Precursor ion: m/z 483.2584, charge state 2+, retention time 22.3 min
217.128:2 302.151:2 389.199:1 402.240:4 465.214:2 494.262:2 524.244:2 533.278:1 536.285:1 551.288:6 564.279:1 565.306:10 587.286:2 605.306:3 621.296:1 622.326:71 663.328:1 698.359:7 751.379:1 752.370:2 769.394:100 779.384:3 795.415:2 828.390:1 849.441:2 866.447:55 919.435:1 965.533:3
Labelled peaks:
int PFG 302.151
y4 402.240
int PFGY 465.214
a5 536.285
b5 564.279
y5 565.306
y6-17 605.306
b6 621.296
y6 622.326
y7-17 752.370
y7 769.394
y8 866.447
Best candidate: VPFGYGVRA
Probability correct: 99%
Modified residues: none | Monoisotopic mass: 964.5131 Da | Intensity explained: 87% | Cleavages seen: 6 of 8 | From protein: Sterol 26-hydroxylase, mitochondrial (CYP27A1, Q02318) | Stretches of unproven order: V7-A9

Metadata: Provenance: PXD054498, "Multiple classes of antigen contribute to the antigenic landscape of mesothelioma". The origin of the sample is Homo sapiens. Experimental condition: material: pleural effusion cells; clinical group: epithelioid malignant pleural mesothelioma; extract: HLA class I peptides (W6/32 immunoprecipitation). The peptides were analyzed without enzymatic digestion. Acquisition was done on Bruker Daltonics timsTOF series.